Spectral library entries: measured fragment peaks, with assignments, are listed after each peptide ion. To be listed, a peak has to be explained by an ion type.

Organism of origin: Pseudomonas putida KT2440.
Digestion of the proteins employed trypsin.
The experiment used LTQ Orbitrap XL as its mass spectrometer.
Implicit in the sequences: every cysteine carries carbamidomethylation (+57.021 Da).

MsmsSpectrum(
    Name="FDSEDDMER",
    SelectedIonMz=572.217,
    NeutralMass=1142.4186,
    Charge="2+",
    m_z=np.array([120.081,175.119,235.108,263.102,435.203,550.229,665.253,881.330,996.356]),
    intensity=np.array([100,30,24,25,6,5,15,45,18]),
    ion=["imm(F)","y1","a2","b2","y3","y4","y5","y7","y8"]
)
Confidence in the match: 99%

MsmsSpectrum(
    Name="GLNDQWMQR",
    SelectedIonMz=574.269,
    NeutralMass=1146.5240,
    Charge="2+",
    m_z=np.array([86.097,87.056,88.040,101.071,143.118,171.112,175.119,230.076,303.178,400.181,434.219,620.298,731.330,748.357,863.384,960.401,977.424]),
    intensity=np.array([44,19,5,2,100,32,31,7,26,2,36,50,5,27,24,5,33]),
    ion=["imm(L/I)","imm(N)","imm(D)","imm(Q)","a2","b2","y1","int. ND","y2","b4","y3","y4","y5-NH3","y5","y6","y7-NH3","y7"]
)
Confidence in the match: 99%

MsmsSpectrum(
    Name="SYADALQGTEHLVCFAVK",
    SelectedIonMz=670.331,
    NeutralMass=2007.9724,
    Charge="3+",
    m_z=np.array([147.112,187.071,223.107,246.181,251.102,258.108,624.316,630.820,686.338,723.381,751.393,786.912,836.473,844.430,879.944,973.526,1260.633]),
    intensity=np.array([4,2,100,4,22,9,4,4,10,3,6,6,1,7,17,3,10]),
    ion=["y1","int. AD","a2","y2","b2","int. ADA","y5","y11++","y12-NH3++","y6","y13++","y14++","y7","y15++","y16++","y8","y11"]
)
Confidence in the match: 99%